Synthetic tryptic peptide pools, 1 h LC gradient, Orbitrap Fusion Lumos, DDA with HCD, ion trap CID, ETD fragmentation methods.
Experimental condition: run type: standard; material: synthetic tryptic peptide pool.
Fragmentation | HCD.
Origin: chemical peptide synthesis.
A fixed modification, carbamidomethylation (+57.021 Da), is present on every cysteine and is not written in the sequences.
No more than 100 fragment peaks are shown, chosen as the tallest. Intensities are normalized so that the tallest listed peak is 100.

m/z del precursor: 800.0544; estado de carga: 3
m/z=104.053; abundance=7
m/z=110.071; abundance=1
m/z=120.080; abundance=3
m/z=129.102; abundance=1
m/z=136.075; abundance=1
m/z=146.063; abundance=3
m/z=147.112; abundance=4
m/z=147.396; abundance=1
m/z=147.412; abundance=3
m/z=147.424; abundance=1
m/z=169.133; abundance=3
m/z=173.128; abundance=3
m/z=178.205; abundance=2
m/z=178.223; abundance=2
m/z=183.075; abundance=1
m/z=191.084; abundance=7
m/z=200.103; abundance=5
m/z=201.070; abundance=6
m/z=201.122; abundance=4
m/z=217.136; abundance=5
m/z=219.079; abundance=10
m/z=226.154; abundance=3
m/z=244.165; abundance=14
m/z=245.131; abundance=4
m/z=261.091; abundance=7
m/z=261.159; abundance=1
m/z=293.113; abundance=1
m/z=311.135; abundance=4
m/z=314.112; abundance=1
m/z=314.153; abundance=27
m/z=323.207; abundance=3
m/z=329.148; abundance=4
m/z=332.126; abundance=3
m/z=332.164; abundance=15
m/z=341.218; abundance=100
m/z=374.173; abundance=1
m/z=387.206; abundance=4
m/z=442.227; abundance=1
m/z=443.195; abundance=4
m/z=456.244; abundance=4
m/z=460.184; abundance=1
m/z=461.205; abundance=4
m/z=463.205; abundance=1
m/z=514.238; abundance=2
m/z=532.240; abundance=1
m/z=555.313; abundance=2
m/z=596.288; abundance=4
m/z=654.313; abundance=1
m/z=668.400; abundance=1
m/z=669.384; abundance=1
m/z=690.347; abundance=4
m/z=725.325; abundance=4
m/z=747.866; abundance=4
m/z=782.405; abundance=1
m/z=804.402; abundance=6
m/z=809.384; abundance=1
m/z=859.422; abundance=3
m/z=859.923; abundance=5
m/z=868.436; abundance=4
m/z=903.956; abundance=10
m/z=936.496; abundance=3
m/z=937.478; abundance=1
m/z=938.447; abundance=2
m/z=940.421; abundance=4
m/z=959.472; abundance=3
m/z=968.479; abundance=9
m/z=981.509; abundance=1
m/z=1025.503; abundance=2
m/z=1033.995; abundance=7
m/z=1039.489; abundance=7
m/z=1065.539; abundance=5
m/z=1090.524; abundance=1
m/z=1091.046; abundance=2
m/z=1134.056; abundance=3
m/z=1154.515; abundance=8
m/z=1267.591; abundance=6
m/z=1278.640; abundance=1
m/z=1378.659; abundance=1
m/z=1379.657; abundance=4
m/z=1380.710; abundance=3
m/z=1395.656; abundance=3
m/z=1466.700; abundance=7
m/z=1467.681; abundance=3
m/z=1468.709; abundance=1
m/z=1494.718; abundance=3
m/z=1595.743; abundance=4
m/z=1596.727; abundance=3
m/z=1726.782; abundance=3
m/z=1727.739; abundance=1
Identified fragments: imm(M) (104.053), imm(H) (110.071), y1-H2O+ (129.102), y1+ (147.112), internal-SL-CO (173.128), a2+ (191.084), internal-AQ (200.103), b2-H2O+ (201.070), internal-SL (201.122), internal-LM-CO (217.136), b2+ (219.079), y2-H2O+ (226.154), y2+ (244.165), internal-LM (245.131), internal-ME (261.091), internal-EAQ-H2O (311.135), internal-MEA-H2O (314.112), b3-H2O+ (314.153), y3-H2O+ (323.207), internal-EAQ (329.148), internal-MEA (332.126), b3+ (332.164), y3+ (341.218), internal-LME (374.173), internal-EAQI (442.227), y4+ (456.244), internal-MEAQ (460.184), internal-SLME (461.205), b4+ (463.205), y5+ (555.313), y6+ (668.400), y12++ (690.347), y13++ (747.866), y7-NH3+ (782.405), y14++ (804.402), y15-H2O++ (859.422), y15-NH3++ (859.923), y15++ (868.436), y16++ (903.956), y8+ (936.496), y17-H2O++ (959.472), y17++ (968.479), y18++ (1033.995), y9+ (1065.539), y20++ (1134.056), y11+ (1278.640), y13+ (1494.718)
Sequence: MSLMEAQIDTNVEHMIVDPPK
Probability: 0.99
Lower-ranked matches: none
PTMs: none
Molecular formula: C102H168N26O34S3
Precursor mass error: +1.5 ppm
Bond coverage: 18 of 20
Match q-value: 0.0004
Stretches of unproven order: N11-V12, H14-M15